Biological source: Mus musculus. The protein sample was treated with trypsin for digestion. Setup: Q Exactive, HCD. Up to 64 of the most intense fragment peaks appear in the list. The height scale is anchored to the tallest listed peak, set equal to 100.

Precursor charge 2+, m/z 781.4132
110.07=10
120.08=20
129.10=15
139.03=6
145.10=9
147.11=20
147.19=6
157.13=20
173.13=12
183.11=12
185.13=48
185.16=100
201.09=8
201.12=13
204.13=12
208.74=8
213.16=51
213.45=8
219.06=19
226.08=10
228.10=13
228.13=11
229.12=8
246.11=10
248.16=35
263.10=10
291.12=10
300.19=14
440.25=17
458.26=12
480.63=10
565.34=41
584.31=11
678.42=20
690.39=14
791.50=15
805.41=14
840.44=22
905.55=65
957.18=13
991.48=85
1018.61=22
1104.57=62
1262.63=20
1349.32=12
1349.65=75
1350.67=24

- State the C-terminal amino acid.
  Lysine [K].

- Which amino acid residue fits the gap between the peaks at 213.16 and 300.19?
  The spacing of 87.03 matches serine (S), whose residue mass is 87.03.

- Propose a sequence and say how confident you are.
  VLSSAIDADLMELGK
Est. probability: 0.99
Competing matches: none

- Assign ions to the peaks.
    147.11 y1+
  204.13 y2+
  690.39 y6+
  805.41 y7+
  991.48 y9+
  1104.57 y10+
  1262.63 y12+
  1349.65 y13+
  213.16 b2+
  300.19 b3+
  458.26 b5+
  129.10 y1-H2O+
  440.25 b5-H2O+
  185.16 a2+
  157.13 int AI-CO
  173.13 int LS-CO
  183.11 int LS-H2O
  185.13 int AI
  201.12 int LS
  228.10 int SSA-H2O
  229.12 int ID
  246.11 int SSA